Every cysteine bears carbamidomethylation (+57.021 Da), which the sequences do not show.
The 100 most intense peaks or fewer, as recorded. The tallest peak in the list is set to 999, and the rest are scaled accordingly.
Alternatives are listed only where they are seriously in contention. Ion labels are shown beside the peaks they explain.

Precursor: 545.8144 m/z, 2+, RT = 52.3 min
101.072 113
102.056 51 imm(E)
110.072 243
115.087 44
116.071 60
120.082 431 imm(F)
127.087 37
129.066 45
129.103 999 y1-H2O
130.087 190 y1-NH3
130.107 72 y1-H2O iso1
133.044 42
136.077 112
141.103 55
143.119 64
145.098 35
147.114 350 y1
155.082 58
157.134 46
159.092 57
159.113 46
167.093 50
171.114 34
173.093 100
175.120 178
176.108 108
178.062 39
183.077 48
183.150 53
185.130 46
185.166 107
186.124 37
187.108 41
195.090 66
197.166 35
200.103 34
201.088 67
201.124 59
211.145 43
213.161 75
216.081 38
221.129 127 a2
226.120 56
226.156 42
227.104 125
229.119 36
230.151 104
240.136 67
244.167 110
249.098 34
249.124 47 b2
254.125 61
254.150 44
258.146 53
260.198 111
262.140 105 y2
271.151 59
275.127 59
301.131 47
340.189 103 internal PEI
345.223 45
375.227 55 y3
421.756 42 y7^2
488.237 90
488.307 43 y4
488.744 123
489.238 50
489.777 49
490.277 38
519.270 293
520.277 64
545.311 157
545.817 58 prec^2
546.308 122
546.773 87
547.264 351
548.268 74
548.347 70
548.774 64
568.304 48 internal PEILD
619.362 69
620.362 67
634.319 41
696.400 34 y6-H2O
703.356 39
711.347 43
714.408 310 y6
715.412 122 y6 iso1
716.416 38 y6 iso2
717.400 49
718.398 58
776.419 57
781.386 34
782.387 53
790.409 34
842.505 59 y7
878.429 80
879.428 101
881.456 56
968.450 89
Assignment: FTKPEILDK
P(correct): 99%
Also possible: none close
Monoisotopic mass: 1089.6070 Da; Share of listed intensity explained: 36%; Bond coverage: 6 of 8; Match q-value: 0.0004; Neutral mass: 1089.614 Da

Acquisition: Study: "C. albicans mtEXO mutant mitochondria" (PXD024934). Material from Candida albicans was analysed. The sample: material: isolated mitochondria; extract: FASP trypsin digest. The digesting enzyme was trypsin. Tandem mass spectra were obtained on LTQ Orbitrap Elite by means of HCD fragmentation.